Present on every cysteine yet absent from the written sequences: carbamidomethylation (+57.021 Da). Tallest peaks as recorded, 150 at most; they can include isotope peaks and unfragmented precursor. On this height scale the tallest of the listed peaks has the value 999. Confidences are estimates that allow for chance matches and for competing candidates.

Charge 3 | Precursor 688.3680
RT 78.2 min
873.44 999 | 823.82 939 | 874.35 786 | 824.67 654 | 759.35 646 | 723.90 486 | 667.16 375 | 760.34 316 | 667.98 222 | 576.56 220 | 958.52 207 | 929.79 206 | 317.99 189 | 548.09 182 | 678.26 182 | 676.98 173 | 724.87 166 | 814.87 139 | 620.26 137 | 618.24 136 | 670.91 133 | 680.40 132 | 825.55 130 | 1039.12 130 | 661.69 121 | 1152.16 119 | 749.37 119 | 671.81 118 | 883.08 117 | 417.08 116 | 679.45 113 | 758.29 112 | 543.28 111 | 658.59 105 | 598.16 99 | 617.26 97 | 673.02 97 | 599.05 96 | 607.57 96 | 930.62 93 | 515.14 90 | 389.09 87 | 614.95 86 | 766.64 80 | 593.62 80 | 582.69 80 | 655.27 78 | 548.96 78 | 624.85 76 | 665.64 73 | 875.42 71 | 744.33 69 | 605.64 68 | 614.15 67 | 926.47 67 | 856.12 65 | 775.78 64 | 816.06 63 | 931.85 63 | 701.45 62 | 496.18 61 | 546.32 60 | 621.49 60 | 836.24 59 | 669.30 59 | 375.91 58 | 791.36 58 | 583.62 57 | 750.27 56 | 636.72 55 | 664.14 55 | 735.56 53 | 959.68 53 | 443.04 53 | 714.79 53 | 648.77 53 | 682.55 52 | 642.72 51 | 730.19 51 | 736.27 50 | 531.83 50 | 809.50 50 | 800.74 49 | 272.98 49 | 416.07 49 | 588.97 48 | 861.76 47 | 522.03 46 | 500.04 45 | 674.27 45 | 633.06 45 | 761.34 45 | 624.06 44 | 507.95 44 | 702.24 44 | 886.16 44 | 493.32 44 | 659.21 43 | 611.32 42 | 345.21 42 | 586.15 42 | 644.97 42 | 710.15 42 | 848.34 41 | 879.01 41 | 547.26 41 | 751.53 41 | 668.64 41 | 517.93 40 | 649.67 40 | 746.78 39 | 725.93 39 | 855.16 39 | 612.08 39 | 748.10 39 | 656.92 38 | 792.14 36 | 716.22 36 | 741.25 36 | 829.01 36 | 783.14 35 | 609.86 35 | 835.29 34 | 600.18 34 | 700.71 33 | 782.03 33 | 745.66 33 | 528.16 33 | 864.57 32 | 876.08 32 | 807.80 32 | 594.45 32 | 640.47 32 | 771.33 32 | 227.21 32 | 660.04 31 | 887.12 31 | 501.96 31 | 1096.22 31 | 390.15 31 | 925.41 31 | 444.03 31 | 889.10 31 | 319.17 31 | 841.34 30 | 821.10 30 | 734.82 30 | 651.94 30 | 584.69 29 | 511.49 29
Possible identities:
#1 FGIVEALM[+15.9949]TTVHSITATQK [secure]
Modified residues: oxidation on M8; Bonds covered: 9 of 18; Measured neutral mass: 2062.082 Da; Residues whose order the peaks leave open: M8-T9, T10-I14, T15-K19
Fragment annotation:
317.99 → b3
389.09 → a4
417.08 → b4
543.28 → y10++
548.09 → y5
548.96 → y5 M+1
617.26 → b6
620.26 → y17+++
667.16 → y12++
723.90 → y13++
749.37 → b14-H2O++
758.29 → b14++
759.35 → y14++
814.87 → y15-H2O++
823.82 → y15++
873.44 → y16++
929.79 → y17++
958.52 → y18++

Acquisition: Peptides were generated by digestion with trypsin. Fragment ions were generated by CID. Low-resolution MS/MS; allow 0.5 m/z on fragment masses.